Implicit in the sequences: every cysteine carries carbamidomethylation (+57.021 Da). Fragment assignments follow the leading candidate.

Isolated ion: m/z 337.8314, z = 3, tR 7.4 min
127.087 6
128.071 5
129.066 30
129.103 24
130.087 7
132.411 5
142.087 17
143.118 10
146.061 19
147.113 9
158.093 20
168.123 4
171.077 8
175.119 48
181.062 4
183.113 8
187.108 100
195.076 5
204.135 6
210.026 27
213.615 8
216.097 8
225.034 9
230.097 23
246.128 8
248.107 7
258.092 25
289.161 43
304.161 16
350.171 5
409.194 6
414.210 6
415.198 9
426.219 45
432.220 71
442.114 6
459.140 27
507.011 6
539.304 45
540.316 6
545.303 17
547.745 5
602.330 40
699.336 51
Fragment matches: [(175.119, "y1"), (289.161, "y3"), (426.219, "y4"), (213.615, "y4^2"), (539.304, "y5"), (699.336, "y6"), (350.171, "y6^2"), (216.097, "b2"), (158.093, "y1-NH3"), (409.194, "y4-NH3")]
Peptide: TNPCLHGGR (confidence 0.99)
Modified residues: only the fixed ones
Molecular formula: C40H66N16O13S
Matched intensity: 33%
Protein: Coagulation factor XII (F12, P00748)
Position in protein: 180-188
Protein's organism: Homo sapiens
Observed mass: 1010.472 Da

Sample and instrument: Taxon: Homo sapiens. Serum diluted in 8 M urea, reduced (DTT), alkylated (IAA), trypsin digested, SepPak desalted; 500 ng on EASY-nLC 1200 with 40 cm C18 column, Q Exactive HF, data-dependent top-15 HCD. Conditions of this sample: material: serum; clinical group: HLA-conferred type 1 diabetes risk. The digest was prepared with trypsin. Acquisition: HCD on Q Exactive HF.